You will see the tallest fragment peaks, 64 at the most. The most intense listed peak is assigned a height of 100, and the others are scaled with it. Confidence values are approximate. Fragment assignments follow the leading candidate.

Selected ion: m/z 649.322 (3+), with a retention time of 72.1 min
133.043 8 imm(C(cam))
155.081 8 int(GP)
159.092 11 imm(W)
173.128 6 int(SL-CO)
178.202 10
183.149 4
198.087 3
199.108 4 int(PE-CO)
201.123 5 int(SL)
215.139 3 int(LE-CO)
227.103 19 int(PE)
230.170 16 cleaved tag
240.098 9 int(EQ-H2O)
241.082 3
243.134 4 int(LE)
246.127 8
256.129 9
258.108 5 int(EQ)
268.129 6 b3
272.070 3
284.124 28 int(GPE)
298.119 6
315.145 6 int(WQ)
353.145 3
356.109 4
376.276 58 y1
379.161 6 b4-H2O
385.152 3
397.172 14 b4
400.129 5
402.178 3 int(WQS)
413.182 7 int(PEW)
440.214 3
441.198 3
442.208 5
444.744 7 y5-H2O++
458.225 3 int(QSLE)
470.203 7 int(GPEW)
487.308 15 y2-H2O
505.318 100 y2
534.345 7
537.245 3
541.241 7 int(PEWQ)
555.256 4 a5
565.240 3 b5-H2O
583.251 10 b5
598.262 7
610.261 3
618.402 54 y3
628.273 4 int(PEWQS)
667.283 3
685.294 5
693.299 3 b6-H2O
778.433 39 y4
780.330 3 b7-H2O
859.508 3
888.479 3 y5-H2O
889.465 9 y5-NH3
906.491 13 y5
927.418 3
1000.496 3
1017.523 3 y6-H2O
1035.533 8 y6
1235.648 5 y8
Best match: [Acetyl]-AGPEWQSLEQC[Carbamidomethyl]LEK[TMT6plex]
Match probability: 99%
Close rivals: none
Mods: acetylation on the N-terminus, carbamidomethylation on C11 and a TMT 6/10/11-plex tag on K14 | Elemental formula: C82[13C]4H133N20[15N]O28S | Calculated monoisotopic mass: 1944.9454 Da | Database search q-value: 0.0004 | From protein: Beta-ureidopropionase (Upb1, Q8VC97) | Protein positions: 2-15

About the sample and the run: Biological source: Mus musculus. Sample details: run type: fraction series; material: liver; genotype: Hlcs floxed; time: 24 h fasted; tmt mix: eGFP-injected control and iCre-injected Hlcs liver knockout; fraction: 20. The protein sample was treated with trypsin for digestion. Acquisition details: instrument Orbitrap Fusion Lumos, fragmentation HCD.